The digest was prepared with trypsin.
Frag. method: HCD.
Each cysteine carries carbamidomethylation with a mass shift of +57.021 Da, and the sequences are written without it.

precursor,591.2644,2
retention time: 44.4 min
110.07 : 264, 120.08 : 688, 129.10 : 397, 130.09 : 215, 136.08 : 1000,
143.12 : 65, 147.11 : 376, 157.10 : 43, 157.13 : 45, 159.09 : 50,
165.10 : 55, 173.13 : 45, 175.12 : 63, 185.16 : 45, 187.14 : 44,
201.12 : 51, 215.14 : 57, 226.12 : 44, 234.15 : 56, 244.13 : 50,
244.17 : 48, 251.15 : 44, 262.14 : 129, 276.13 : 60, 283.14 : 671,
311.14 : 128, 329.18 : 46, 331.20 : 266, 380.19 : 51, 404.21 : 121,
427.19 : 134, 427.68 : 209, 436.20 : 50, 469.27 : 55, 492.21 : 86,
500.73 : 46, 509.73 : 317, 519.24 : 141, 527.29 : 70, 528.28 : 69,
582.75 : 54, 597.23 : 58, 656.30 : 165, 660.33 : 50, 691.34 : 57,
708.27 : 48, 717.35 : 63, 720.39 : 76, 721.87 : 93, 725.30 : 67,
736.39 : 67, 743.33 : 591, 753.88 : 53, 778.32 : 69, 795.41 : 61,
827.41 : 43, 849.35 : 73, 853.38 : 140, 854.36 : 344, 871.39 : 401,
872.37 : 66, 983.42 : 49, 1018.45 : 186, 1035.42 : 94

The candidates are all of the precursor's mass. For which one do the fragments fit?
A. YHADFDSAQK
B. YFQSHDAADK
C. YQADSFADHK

The peptide is YFQSHDAADK (B).

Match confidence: 99%
Fragment assignments: {"110.07": "imm H", "120.08": "imm F", "129.10": "y1-18", "130.09": "y1-17", "136.08": "imm Y", "147.11": "y1", "244.13": "y2-18", "262.14": "y2", "276.13": "int. FQ", "283.14": "a2", "311.14": "b2", "404.21": "y4", "427.19": "y8-18^2+", "427.68": "y8-17^2+", "436.20": "y8^2+", "500.73": "y9-18^2+", "509.73": "y9^2+", "519.24": "y5", "582.75": "precursor-17^2+", "656.30": "y6", "743.33": "y7", "778.32": "b6", "849.35": "b7", "853.38": "y8-18", "854.36": "y8-17", "871.39": "y8", "1018.45": "y9", "1035.42": "b9"}